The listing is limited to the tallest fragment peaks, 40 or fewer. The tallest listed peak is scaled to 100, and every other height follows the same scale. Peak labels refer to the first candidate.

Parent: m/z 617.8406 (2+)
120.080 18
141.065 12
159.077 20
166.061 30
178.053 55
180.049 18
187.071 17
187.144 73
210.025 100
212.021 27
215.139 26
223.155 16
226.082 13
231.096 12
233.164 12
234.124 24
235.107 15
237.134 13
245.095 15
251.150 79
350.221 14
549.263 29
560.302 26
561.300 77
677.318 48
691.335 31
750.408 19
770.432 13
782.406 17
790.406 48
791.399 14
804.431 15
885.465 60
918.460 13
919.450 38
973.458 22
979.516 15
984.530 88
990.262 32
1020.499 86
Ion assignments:
770.432	y7
885.465	y8 +D
984.530	y9 +V
561.300	y10++ +H
251.150	b2 +IH
350.221	b3 +V
223.155	a2
120.080	imm(F)
Assignment: IHVDFSQSVAK(+4.03), 0.70
Precursor neutral mass: 1233.667 Da

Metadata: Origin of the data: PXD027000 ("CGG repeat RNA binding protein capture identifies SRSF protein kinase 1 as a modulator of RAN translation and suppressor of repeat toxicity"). The sample originates from Homo sapiens. Triplex SILAC HEK293T, PP7-tagged RNA baits captured with PCP-3xFLAG on M2 FLAG beads; on-bead DTT reduction and trypsin digestion; 50 cm PepMap C18 nano-LC, 180 min gradient; Orbitrap Fusion. Sample conditions: strain: HEK293T; material: cells; extract: FLAG pull-down of PP7-tagged RNA. Enzyme: trypsin. MS/MS on Orbitrap Fusion, fragmentation by HCD.